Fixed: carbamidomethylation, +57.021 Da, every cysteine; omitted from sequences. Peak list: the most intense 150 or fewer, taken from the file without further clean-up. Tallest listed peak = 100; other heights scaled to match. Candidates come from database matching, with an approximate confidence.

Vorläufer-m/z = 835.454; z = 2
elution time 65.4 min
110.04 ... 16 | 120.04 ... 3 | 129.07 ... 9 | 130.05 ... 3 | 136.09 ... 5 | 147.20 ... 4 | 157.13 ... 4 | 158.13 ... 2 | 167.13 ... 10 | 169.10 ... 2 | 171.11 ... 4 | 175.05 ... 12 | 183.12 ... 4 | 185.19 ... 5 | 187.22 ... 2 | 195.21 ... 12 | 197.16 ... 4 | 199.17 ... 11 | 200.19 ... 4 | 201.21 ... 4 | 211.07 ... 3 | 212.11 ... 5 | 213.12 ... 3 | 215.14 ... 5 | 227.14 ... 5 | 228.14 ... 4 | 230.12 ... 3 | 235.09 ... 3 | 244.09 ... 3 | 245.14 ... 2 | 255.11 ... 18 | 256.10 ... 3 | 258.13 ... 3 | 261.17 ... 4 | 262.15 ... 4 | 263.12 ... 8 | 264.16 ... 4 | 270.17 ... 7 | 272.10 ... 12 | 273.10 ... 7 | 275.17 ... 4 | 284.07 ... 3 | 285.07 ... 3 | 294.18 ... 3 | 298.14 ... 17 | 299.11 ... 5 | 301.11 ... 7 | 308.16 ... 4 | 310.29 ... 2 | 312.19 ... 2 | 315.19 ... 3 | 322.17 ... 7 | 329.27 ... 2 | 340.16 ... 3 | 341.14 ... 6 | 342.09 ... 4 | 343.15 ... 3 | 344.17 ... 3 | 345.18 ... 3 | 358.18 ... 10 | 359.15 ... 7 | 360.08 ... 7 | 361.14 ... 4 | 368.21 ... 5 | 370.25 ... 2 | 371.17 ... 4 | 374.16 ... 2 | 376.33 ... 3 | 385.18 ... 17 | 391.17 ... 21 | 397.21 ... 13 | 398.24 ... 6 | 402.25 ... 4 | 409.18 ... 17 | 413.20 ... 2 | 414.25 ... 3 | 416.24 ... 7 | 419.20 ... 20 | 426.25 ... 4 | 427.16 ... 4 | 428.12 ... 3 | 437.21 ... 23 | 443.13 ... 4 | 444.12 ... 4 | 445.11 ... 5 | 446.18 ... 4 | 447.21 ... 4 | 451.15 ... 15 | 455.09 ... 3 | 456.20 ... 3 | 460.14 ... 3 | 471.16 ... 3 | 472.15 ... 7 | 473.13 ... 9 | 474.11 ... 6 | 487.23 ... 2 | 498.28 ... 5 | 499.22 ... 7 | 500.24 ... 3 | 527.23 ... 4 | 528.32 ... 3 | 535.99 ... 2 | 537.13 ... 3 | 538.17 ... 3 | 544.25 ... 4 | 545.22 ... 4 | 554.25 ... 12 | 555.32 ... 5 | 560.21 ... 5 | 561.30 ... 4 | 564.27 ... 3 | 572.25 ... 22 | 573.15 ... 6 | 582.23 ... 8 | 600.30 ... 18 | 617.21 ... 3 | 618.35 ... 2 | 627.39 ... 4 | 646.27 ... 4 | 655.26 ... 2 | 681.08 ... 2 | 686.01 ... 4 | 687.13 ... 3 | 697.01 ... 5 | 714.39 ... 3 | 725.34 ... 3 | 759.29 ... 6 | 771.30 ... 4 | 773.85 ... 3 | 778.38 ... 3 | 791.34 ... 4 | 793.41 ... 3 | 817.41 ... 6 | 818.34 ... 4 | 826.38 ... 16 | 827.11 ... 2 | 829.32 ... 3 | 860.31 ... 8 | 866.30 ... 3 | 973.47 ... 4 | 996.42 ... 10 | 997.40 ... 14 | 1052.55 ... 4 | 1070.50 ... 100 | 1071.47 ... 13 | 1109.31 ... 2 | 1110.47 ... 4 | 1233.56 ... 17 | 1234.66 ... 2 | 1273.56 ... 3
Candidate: EIGHYPITLTEAGLR (0.90)
Molecular formula: C75H120N20O23
Explained intensity: 36%
Cleavages seen: 9 of 14
Residues whose order the peaks leave open: E1-H4, I7-T8, G13-L14
Peaks accounted for: 1070.50 is y10 | 437.21 is b4 | 572.25 is a5 | 419.20 is b4-H2O | 600.30 is b5 | 409.18 is a4 | 1233.56 is y11 | 826.38 is precursor-H2O 2+ | 110.04 is imm. H | 1071.47 is y10 iso1 | 272.10 is a3 | 175.05 is y1 | 996.42 is a9 | 582.23 is b5-H2O | 416.24 is y4 | 759.29 is y7 | 136.09 is imm. Y | 215.14 is a2 | 973.47 is y9 | 1052.55 is y10-H2O | 545.22 is y5 | 646.27 is y6 | 345.18 is y3 | 1234.66 is y11 iso1

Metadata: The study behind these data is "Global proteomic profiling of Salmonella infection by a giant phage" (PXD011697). Taxon: Salmonella phage SPN3US. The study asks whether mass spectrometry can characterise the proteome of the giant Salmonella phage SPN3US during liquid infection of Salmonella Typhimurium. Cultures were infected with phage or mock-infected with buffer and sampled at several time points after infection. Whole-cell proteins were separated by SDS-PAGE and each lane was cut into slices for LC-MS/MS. The sample: material: cells; medium: M9CA medium with glucose. Proteolysis: trypsin. The instrument used was Orbitrap Fusion Lumos. Low-resolution MS/MS; allow 0.5 m/z on fragment masses.